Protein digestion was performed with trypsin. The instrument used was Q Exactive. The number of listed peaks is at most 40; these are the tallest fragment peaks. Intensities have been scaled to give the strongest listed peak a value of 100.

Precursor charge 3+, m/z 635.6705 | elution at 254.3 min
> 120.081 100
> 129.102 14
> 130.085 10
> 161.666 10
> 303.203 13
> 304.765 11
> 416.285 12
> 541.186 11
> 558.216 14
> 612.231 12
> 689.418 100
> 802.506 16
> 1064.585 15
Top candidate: DGEANAALVDFISSVLGVK - highly likely
Mods: none
Formula: C84H137N21O29
Monoisotopic mass: 1903.9891 Da
Mass error: +0.3 ppm
Cleavages seen: 6 of 18
Observed mass: 1903.990 Da
Residues whose order the peaks leave open: D1-A6, A7-V9, D10-F11, S13-V15, G17-K19
Identified fragments: Imm-F = 120.081, y1-H2O = 129.102, y1-NH3 = 130.085, y3 = 303.203, y4 = 416.285, b6-NH3 = 541.186, b6 = 558.216, b7-NH3 = 612.231, y7 = 689.418, y8 = 802.506, y10 = 1064.585